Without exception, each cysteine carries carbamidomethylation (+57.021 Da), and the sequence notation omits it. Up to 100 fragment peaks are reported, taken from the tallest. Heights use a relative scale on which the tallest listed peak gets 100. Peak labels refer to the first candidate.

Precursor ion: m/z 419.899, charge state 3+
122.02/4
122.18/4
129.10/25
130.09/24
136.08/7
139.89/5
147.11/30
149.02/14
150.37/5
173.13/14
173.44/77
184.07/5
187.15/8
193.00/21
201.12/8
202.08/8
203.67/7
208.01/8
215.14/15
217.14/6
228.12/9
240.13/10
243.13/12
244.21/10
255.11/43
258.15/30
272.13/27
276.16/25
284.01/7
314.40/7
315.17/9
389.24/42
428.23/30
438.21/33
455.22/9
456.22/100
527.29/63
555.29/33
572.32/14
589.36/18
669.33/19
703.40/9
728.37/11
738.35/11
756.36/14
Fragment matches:
  147.11 y1 +K
  276.16 y2 +E
  389.24 y3 +L
  589.36 y5 +SI
  703.40 y6 +N
  272.13 b2 +DR
  456.22 b4 +PS
  555.29 b5 +V
  669.33 b6 +N
  756.36 b7 +S
  129.10 y1-H2O
  130.09 y1-NH3
  258.15 y2-H2O
  255.11 b2-NH3
  438.21 b4-H2O
  738.35 b7-H2O
  428.23 a4
  527.29 a5
  728.37 a7
  173.13 SI-CO internal
  184.07 NS-H2O internal
  201.12 SI internal
  202.08 NS internal
  215.14 LE-CO internal
  243.13 LE internal
  315.17 NSI internal
Ranking:
  DRPSVNSILEK (very high)
Molecular formula: C53H92N16O19; Theoretical neutral mass: 1256.6725 Da; Explained intensity: 74%; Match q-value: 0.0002; From protein: Serine/threonine-protein kinase Nek1 (Nek1, P51954); Position in protein: 245-255; Taxon: Mus musculus; Order taken from the database: D1-R2, P3-S4

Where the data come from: Derived from Mus musculus. Sample details: material: testis lysate; treatment: SLX/SLXL1 antibody immunoprecipitation. Protease for the digest: trypsin. The technique used to fragment the peptides was HCD.